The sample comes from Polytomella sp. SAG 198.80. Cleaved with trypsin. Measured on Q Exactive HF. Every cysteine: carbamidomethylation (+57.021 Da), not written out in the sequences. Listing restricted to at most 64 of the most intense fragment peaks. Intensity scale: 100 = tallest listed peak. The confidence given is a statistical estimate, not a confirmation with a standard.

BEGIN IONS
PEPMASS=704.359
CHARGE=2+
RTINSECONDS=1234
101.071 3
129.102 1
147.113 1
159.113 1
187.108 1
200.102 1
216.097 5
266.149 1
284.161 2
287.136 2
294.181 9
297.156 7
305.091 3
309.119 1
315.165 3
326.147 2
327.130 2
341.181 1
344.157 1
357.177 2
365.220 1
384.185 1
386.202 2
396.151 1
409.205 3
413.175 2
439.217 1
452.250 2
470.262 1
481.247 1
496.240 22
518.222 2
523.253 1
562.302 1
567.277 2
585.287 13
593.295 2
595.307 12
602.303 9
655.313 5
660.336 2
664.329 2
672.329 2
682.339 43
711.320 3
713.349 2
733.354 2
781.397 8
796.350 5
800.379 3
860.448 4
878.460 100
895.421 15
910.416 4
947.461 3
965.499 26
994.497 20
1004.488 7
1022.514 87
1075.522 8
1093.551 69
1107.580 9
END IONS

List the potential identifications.
VSQAGSPVSVSDFK, secure, 99%

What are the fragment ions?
{"Imm-Q": 101.071, "y1-18": 129.102, "y1": 147.113, "a2": 159.113, "b2": 187.108, "internal-QA": 200.102, "internal-SQ": 216.097, "internal-SPV-18": 266.149, "internal-SPV": 284.161, "internal-SQA": 287.136, "y2": 294.181, "b3-18": 297.156, "b3": 315.165, "internal-GSPV": 341.181, "internal-SQAG": 344.157, "b4": 386.202, "y3": 409.205, "internal-PVSVS": 470.262, "y4": 496.240, "internal-PVSVSD": 585.287, "y5": 595.307, "y12-18^2": 602.303, "y6-18": 664.329, "y6": 682.339, "y8-18": 860.448, "y8": 878.460, "y9": 965.499, "y10": 1022.514, "y11": 1093.551}

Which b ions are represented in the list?
b2, b3 and b4.

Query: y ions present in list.
y1, y2, y3, y4, y5, y6, y8, y9, y10 and y11.

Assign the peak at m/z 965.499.
m/z 965.499 is identified as y9, representing the last 9 residues (SPVSVSDFK), charge 1+.